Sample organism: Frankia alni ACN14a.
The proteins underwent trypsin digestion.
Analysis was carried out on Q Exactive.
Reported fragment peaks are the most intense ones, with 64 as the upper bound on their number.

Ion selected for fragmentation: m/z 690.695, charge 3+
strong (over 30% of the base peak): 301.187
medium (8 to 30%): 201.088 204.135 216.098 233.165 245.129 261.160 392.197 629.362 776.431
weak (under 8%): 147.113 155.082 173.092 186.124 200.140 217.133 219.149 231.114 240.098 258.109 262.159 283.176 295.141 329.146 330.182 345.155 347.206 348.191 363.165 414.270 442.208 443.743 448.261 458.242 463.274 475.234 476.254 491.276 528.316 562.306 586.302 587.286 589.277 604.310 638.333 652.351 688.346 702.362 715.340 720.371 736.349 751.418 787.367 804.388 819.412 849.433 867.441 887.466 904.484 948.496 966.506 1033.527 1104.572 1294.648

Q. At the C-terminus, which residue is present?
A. Lysine, written K.

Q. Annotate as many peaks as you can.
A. 147.113 = y1 +K | 204.135 = y2 +G | 301.187 = y3 +P | 414.270 = y4 +I | 528.316 = y5 +N | 629.362 = y6 +T | 776.431 = y7 +F | 904.484 = y8 +Q | 1033.527 = y9 +E | 1104.572 = y10 +A | 261.160 = b2 +FL | 348.191 = b3 +S | 476.254 = b4 +Q | 720.371 = b6 +PF | 867.441 = b7 +F | 966.506 = b8 +V | 1294.648 = b11 +AEQ | 186.124 = y2-H2O | 283.176 = y3-H2O | 887.466 = y8-NH3 | 443.743 = y8-H2O²⁺ | 330.182 = b3-H2O | 458.242 = b4-H2O | 702.362 = b6-H2O | 849.433 = b7-H2O | 948.496 = b8-H2O | 233.165 = a2 | 155.082 = int PG | 173.092 = int AE-CO | 201.088 = int AE | 216.098 = int SQ | 217.133 = int PF-CO | 240.098 = int EQ-H2O | 245.129 = int PF | 258.109 = int EQ | 329.146 = int AEQ | 345.155 = int FTN-H2O | 363.165 = int FTN | 392.197 = int PFF | 562.306 = int PFFVA

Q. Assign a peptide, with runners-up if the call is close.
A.
  FLSQPFFVAEQFTNIPGK (confident)